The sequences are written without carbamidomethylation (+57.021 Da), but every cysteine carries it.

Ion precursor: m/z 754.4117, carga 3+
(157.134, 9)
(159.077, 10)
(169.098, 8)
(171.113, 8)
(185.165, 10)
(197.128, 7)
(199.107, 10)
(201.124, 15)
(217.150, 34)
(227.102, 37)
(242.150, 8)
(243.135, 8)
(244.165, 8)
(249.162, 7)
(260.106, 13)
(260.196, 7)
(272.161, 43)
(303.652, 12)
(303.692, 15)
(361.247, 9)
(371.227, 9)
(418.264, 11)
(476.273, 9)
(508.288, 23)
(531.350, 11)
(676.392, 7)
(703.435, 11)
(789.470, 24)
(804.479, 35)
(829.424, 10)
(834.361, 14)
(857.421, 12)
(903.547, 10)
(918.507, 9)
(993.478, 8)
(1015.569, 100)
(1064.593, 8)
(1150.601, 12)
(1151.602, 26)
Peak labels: 260.196 [y2] | 361.247 [y3] | 476.273 [y4] | 676.392 [y6] | 789.470 [y7] | 918.507 [y8] | 1015.569 [y9] | 508.288 [y9++] | 159.077 [b2] | 272.161 [b3] | 371.227 [b4] | 857.421 [b8] | 244.165 [a3] | 199.107 [PE-CO internal] | 201.124 [LS internal] | 227.102 [PE internal] | 243.135 [EL internal]
Top hit: SALVIDEELYLPELSLDTLK
Chance of being right: 0.99
Calculated monoisotopic mass: 2260.2090 Da
Precursor error: +1.9 ppm
Intensity explained: 54%
Bonds covered: 11 of 19
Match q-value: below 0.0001
Taxon: Streptococcus mutans
Order taken from the database: S1-A2, I5-E8, L9-L11, S15-L16, L19-K20
Looks chimeric with: VCASTLSDIYSCVTTAIGTLK (3+), giving 260.106 [b2] | 418.264 [y4] | 531.350 [y5] | 703.435 [y7] | 804.479 [y8] | 834.361 [b8] | 903.547 [y9]

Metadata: Species sampled: Streptococcus mutans serotype C. Conditions of this sample: material: cytoplasmic membrane; medium: Terleckyj defined medium; genotype: wild type. Peptides were generated by digestion with trypsin. Acquired on Q Exactive HF.